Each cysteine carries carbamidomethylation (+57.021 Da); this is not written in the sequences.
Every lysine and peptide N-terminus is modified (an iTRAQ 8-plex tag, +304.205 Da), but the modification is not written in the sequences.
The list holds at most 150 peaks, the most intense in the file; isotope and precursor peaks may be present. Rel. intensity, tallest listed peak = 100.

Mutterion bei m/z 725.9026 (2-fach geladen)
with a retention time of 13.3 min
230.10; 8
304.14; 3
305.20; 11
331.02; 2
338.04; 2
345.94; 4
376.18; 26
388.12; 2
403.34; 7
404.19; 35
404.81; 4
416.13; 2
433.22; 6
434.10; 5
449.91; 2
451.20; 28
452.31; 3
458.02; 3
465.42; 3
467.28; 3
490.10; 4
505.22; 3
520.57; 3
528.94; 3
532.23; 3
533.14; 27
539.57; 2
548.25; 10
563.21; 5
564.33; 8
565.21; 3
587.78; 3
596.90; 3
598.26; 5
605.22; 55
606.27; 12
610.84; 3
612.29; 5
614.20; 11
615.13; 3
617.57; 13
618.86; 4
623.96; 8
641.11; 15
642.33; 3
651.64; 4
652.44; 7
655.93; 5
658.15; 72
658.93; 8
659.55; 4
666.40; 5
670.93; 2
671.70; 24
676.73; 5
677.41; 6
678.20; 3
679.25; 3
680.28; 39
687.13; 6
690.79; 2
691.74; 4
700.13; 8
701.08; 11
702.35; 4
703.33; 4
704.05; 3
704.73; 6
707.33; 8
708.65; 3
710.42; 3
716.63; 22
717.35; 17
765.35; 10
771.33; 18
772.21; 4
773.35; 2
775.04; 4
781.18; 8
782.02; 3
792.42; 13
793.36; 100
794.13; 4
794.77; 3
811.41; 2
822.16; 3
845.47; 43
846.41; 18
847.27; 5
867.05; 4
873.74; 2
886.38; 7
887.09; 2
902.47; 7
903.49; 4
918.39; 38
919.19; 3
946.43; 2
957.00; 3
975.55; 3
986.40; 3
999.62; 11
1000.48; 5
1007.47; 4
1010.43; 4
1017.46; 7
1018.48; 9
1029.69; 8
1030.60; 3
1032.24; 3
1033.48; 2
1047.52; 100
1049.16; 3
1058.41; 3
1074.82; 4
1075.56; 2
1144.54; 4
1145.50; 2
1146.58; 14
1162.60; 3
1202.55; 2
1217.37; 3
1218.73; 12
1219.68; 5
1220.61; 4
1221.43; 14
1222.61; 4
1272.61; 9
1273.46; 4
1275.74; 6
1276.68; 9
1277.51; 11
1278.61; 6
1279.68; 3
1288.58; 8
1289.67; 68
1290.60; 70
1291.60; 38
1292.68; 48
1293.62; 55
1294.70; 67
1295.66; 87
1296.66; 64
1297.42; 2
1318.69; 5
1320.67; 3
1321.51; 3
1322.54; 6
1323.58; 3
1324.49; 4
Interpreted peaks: a1+ at 376.18 | b1+ at 404.19 | y4-NH3+ at 416.13 | y4+ at 433.22 | a2+ at 505.22 | b2+ at 533.14 | y6-NH3+ at 641.11 | y6+ at 658.15 | b3+ at 680.28 | precursor-H2O++ at 716.63 | a4+ at 765.35 | y7+ at 771.33 | y7+ isotope at 772.21 | b4+ at 793.36 | y8+ at 918.39 | y8+ isotope at 919.19 | b6+ at 1018.48 | y9+ at 1047.52 | b8-H2O+ at 1144.54 | b8+ at 1162.60 | b9+ at 1276.68
Ranking:
* VEFIPQSGNR: 99%
Mods: only the fixed ones | Calculated monoisotopic mass: 1449.7883 Da | Precursor mass error: +1.6 ppm | Backbone bonds with an ion: 7 of 9 | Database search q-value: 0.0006 | Protein: Cysteine--tRNA ligase (YNL247W, P53852) | Position in protein: 47-56

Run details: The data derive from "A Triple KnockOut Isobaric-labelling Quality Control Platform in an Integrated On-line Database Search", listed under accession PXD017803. The biological material was derived from Saccharomyces cerevisiae. Proteolytic enzyme: trypsin. Fragmentation technique: CID. Fragment m/z values are accurate only to about 0.5.